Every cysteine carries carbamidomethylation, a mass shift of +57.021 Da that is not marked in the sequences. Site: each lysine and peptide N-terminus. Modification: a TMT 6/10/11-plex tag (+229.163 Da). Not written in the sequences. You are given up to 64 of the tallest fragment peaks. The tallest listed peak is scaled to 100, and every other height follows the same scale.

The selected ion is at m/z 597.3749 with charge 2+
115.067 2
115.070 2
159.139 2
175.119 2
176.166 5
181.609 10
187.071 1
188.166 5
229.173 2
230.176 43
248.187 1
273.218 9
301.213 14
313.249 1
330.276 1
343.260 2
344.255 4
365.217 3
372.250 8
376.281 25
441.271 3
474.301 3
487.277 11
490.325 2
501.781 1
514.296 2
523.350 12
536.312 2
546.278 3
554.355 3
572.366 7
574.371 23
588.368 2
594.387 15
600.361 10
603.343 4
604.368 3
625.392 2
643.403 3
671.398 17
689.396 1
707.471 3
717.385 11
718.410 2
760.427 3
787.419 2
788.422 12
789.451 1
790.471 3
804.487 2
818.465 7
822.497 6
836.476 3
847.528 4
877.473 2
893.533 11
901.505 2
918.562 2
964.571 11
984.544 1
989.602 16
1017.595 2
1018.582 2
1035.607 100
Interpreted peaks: 376.281 [y1] | 523.350 [y2] | 594.387 [y3] | 822.497 [y5] | 893.533 [y6] | 301.213 [b1] | 372.250 [b2] | 600.361 [b4] | 671.398 [b5] | 818.465 [b6] | 804.487 [y5-H2O] | 273.218 [a1] | 344.255 [a2] | 572.366 [a4] | 643.403 [a5] | 790.471 [a6] | 588.368 [precursor-H2O++]
Interpretation: AAVEAFK
Chance of being right: 0.90
Modifications: only the fixed ones; Precursor error: +11.0 ppm; Cleavages seen: 5 of 6; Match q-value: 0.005; Taxon: Escherichia coli; Precursor neutral mass: 1192.735 Da

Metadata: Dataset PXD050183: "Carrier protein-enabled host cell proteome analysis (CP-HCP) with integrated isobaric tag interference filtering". The origin of the sample is Escherichia coli. Recorded for this sample: strain: DH5-alpha; material: cell lysate digest; medium: LB broth. The sample was digested using trypsin. Peptides were fragmented with HCD and the spectra were recorded on Orbitrap Fusion.